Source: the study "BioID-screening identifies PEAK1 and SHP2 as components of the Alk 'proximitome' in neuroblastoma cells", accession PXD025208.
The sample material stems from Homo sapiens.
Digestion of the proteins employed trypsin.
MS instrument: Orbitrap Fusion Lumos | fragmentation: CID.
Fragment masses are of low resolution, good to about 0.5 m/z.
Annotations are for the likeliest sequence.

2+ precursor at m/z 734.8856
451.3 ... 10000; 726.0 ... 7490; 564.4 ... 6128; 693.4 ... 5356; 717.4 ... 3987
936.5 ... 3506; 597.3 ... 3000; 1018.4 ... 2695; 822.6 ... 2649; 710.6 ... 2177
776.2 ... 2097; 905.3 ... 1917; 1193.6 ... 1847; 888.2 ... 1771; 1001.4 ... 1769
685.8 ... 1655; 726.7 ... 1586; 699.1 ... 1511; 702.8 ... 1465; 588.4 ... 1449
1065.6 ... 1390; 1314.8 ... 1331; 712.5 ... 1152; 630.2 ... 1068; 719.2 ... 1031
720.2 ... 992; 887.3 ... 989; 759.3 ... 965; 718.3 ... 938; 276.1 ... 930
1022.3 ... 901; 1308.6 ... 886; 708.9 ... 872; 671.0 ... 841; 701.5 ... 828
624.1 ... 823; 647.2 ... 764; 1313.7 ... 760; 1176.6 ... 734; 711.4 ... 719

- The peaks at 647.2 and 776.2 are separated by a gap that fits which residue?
  Observed difference: 129.0. Matching residue: glutamate (E). Residue mass: 129.0.

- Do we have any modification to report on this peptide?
  Yes. Mods: a TMTpro tag on K9.

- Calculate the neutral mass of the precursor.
  Subtract 1.00728 from the m/z and multiply the result by 2: 1467.757 Da.

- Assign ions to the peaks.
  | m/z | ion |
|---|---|
| 276.1 | b2 |
| 451.3 | y1 |
| 564.4 | y2 |
| 588.4 | y7-H2O 2+ |
| 597.3 | y7 2+ |
| 630.2 | b5-NH3 |
| 647.2 | b5 |
| 693.4 | y3 |
| 726.0 | precursor-H2O 2+ |
| 759.3 | b6-NH3 |
| 776.2 | b6 |
| 822.6 | y4 |
| 887.3 | b7-H2O |
| 888.2 | b7-NH3 |
| 905.3 | b7 |
| 936.5 | y5 |
| 1001.4 | b8-NH3 |
| 1018.4 | b8 |
| 1065.6 | y6 |
| 1176.6 | y7-NH3 |
| 1193.6 | y7 |

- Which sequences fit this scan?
  - FQQENEELK[+304.2071] (99%)

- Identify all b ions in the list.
  b2, b5, b6, b7 and b8.

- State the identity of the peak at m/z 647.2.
  Peak at m/z 647.2, assigned b5: the first 5 residues (FQQEN), charge 1+.